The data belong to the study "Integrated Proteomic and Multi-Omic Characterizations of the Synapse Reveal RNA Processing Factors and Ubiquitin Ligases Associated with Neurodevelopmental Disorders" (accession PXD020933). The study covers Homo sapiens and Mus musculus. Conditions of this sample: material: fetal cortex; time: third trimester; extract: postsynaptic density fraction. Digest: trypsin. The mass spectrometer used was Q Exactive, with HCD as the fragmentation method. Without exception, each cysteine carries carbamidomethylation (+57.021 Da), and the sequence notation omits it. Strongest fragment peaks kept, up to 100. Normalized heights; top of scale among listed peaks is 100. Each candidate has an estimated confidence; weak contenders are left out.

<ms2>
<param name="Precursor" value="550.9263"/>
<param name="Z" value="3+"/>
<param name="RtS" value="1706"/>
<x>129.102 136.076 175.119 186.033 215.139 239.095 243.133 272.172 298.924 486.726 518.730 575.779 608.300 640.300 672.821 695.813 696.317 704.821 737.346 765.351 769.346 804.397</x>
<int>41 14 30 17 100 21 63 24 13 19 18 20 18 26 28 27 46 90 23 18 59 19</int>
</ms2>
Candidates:
1. LEEEGQSLKDEM(+15.99)AR 0.90
Modifications: oxidation on M12
Calculated monoisotopic mass: 1649.7567 Da
Precursor error: +0.2 ppm
Cleavages seen: 6 of 13
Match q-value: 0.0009
Interpreted peaks: a2+ at 215.14, y12++ at 704.82, b2+ at 243.13, y13++ at 769.35, y1+ at 175.12, y12-CH4SO++ at 672.82, y12-H2O++ at 695.81, y11++ at 640.30, y13-CH4SO++ at 737.35, y10++ at 575.78, y6+ at 765.35, y11-CH4SO++ at 608.30